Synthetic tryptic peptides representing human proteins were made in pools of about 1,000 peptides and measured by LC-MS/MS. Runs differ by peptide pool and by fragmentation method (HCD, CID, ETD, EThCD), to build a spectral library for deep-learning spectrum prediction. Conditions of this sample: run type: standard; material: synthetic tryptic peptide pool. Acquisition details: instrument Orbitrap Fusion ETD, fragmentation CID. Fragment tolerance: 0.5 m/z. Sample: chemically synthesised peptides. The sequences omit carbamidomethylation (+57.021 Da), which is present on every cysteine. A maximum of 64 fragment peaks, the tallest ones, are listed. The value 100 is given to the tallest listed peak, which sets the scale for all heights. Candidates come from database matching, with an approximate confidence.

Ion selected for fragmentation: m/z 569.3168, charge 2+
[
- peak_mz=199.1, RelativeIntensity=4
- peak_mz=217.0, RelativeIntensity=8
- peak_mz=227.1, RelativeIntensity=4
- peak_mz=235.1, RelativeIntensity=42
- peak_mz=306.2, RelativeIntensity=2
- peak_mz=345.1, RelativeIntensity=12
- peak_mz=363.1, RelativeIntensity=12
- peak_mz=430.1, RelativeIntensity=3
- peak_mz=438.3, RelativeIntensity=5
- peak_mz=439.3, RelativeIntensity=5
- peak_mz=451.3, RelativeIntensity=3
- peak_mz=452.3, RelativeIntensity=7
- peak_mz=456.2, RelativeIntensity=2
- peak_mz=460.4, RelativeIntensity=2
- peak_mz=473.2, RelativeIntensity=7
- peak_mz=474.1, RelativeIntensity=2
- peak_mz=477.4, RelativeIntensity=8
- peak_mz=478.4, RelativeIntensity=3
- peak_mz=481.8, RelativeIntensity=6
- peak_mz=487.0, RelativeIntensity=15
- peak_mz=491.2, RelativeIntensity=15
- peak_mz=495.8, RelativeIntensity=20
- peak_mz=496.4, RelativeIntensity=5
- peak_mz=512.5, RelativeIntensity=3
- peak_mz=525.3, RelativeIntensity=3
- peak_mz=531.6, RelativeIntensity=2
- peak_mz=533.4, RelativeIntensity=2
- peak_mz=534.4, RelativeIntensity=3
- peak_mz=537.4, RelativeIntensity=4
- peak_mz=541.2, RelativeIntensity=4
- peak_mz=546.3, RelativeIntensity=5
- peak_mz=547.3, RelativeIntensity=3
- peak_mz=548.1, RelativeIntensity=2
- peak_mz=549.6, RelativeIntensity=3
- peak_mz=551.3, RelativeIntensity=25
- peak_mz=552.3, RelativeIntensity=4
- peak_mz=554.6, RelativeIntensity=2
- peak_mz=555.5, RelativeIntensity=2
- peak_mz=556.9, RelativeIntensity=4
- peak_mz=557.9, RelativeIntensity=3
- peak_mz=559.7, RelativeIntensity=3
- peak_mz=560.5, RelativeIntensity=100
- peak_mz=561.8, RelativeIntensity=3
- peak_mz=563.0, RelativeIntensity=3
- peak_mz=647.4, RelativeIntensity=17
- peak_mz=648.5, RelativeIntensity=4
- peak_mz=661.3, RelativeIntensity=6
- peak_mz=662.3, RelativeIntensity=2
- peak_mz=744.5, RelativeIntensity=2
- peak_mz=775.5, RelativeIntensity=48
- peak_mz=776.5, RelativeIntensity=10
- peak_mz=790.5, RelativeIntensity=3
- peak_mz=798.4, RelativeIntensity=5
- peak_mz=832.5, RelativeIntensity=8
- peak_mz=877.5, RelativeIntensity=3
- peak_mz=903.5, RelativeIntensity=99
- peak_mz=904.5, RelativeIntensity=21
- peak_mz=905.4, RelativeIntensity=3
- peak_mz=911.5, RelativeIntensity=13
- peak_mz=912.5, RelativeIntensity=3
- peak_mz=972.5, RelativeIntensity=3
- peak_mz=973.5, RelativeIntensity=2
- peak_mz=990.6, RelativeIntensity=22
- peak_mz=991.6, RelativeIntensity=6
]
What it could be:
* ILIHGLQGASE: high
Mods: none; Mass error: +0.1 ppm; Precursor neutral mass: 1136.619 Da; Peptide ends: one end was not made by the enzyme
Identified fragments:
- 199.1: a2
- 227.1: b2
- 235.1: y2
- 306.2: y3
- 345.1: y4-H2O
- 363.1: y4
- 456.2: y9++
- 473.2: y5-H2O
- 474.1: y5-H2O iso1
- 477.4: b4
- 478.4: b4 iso1
- 491.2: y5
- 495.8: b10++
- 534.4: b5
- 560.5: prec-H2O++
- 647.4: b6
- 648.5: b6 iso1
- 661.3: y7
- 662.3: y7 iso1
- 775.5: b7
- 776.5: b7 iso1
- 798.4: y8
- 832.5: b8
- 903.5: b9
- 904.5: b9 iso1
- 911.5: y9
- 912.5: y9 iso1
- 972.5: b10-H2O
- 990.6: b10
- 991.6: b10 iso1